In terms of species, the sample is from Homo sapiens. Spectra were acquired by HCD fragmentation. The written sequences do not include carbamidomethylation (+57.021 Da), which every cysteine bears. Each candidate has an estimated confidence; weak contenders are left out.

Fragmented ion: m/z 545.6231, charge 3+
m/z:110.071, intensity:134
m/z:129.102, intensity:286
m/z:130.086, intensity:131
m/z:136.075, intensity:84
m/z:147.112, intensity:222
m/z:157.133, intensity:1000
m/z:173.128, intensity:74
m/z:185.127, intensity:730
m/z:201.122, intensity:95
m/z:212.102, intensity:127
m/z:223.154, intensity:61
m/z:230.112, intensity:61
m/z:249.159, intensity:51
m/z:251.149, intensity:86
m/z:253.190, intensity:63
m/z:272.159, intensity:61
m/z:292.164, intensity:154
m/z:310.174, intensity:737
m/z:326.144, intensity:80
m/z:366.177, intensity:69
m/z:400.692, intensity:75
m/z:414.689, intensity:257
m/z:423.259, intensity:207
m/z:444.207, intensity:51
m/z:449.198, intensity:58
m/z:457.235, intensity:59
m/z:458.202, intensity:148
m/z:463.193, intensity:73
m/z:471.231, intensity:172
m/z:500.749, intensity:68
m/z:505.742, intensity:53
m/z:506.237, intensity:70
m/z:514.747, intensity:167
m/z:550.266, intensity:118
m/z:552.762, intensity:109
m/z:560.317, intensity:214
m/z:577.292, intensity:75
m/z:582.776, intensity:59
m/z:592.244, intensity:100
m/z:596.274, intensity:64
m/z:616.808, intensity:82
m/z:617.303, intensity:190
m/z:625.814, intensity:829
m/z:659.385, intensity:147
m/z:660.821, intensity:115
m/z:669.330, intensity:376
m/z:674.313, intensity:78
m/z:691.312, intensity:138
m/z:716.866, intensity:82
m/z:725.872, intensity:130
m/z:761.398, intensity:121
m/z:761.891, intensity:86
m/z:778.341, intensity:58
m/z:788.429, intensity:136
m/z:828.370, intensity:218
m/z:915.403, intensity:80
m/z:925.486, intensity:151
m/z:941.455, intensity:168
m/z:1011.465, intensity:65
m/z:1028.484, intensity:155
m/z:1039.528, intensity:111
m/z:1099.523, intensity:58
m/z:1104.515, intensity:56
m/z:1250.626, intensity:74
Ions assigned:
147.112 y(1) +K
310.174 y(2) +Y
423.259 y(3) +I
560.317 y(4) +H
659.385 y(5) +V
788.429 y(6) +E
925.486 y(7) +H
1039.528 y(8) +N
577.292 y(9) 2+ +N
1250.626 y(10) +P
625.814 y(10) 2+
669.330 y(11) 2+ +S
725.872 y(12) 2+ +L
761.398 y(13) 2+ +A
185.127 b(2) +IA
129.102 y(1)-H2O
130.086 y(1)-NH3
292.164 y(2)-H2O
616.808 y(10)-H2O 2+
617.303 y(10)-NH3 2+
660.821 y(11)-NH3 2+
716.866 y(12)-H2O 2+
157.133 a(2)
173.128 LS-CO internal
201.122 LS internal
212.102 PN internal
223.154 HI-CO internal
251.149 HI internal
272.159 ALS internal
326.144 PNN internal
366.177 HEV internal
592.244 PNNHE internal
691.312 PNNHEV internal
110.071 H immonium
136.075 Y immonium
Likeliest peptide: IALSPNNHEVHIYK
Probability: 0.99
Competing matches: none
Modifications: none
Error: -6.2 ppm
Explained intensity: 73%
Observed mass: 1633.847 Da
Residues the ladder does not order: none